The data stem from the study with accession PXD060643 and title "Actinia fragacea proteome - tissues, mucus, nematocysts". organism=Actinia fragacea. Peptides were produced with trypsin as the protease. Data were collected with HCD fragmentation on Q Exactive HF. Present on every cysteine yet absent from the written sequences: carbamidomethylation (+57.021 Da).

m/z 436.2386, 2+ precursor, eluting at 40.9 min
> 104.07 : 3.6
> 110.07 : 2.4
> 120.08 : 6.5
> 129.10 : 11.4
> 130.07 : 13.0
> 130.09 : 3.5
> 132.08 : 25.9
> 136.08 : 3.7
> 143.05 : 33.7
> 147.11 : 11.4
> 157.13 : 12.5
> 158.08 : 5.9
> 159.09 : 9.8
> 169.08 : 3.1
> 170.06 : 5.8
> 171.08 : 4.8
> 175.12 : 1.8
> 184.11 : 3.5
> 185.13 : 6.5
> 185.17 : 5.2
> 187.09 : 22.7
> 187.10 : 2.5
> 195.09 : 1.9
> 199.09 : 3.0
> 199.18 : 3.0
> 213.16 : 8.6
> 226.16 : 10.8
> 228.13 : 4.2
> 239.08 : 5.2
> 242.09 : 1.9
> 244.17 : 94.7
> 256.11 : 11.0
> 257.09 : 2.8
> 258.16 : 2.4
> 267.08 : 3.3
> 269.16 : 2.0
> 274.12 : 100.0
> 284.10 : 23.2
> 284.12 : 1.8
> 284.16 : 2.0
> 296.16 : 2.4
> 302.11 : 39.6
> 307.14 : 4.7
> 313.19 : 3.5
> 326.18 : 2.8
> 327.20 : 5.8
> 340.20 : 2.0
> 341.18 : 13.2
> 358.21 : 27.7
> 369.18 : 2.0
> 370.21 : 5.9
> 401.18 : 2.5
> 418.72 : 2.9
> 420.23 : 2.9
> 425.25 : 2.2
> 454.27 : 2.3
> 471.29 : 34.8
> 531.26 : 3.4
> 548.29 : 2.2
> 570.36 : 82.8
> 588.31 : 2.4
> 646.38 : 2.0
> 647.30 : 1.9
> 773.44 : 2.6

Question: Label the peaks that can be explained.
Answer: 147.11 [y1 +K], 244.17 [y2 +P], 358.21 [y3 +N], 471.29 [y4 +L], 570.36 [y5 +V], 302.11 [b2 +DW], 401.18 [b3 +V], 129.10 [y1-H2O], 130.09 [y1-NH3], 226.16 [y2-H2O], 340.20 [y3-H2O], 341.18 [y3-NH3], 454.27 [y4-NH3], 370.21 [y6-NH3^2+], 284.10 [b2-H2O], 274.12 [a2], 185.17 [internal VL-CO], 213.16 [internal VL], 228.13 [internal LN], 327.20 [internal VLN], 159.09 [immonium W]

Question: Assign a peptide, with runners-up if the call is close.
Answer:
- DWVLNPK (0.99)

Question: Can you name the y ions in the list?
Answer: y1, y2, y3, y4 and y5.

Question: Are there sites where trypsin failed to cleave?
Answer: Missed sites: 0.

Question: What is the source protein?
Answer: Tetraspanin (LOC116307442, A0A6P8J6P9, Actinia tenebrosa), residues 154 to 160.

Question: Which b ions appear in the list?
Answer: b2 and b3.